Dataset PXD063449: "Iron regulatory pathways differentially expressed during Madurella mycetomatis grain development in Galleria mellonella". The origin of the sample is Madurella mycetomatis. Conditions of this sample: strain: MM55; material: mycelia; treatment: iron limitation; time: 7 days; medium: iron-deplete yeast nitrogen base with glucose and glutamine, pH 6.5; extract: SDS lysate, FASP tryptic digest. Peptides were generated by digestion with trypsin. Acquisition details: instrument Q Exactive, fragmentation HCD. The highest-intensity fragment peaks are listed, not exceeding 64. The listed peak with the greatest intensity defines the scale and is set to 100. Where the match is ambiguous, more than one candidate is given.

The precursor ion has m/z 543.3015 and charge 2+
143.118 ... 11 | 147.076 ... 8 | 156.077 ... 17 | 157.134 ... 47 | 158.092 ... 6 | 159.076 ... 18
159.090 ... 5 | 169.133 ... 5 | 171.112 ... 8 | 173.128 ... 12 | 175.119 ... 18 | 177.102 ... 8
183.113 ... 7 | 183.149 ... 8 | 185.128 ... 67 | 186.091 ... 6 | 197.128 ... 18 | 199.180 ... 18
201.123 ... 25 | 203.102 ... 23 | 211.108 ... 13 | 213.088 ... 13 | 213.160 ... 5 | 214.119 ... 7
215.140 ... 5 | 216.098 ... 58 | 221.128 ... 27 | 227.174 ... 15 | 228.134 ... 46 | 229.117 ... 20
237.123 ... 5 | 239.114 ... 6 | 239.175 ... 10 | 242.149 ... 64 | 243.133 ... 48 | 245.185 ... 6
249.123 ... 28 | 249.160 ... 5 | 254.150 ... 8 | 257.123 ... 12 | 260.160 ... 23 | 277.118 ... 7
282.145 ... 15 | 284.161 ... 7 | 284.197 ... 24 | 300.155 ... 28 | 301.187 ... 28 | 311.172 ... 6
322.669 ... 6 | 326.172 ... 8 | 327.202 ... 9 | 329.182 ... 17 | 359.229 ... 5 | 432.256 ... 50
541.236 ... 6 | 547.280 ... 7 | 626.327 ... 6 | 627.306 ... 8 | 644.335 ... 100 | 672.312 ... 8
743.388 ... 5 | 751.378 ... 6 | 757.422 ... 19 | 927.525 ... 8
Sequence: SAGLIPDLSGR
Confidence: very strong
PTMs: none
Cleavages seen: 7 of 10
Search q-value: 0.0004
Neutral mass: 1084.588 Da
Residues whose order the peaks leave open: S1-A2, L8-G10
Annotation: 158.092 [y1-NH3] | 159.076 [b2] | 175.119 [y1] | 216.098 [b3] | 242.149 [AGL internal] | 284.197 [GLI internal] | 301.187 [a4] | 311.172 [b4-H2O] | 322.669 [y6²⁺] | 326.172 [IPD internal] | 329.182 [b4] | 432.256 [y4] | 547.280 [y5] | 626.327 [y6-H2O] | 627.306 [y6-NH3] | 644.335 [y6] | 757.422 [y7] | 927.525 [y9]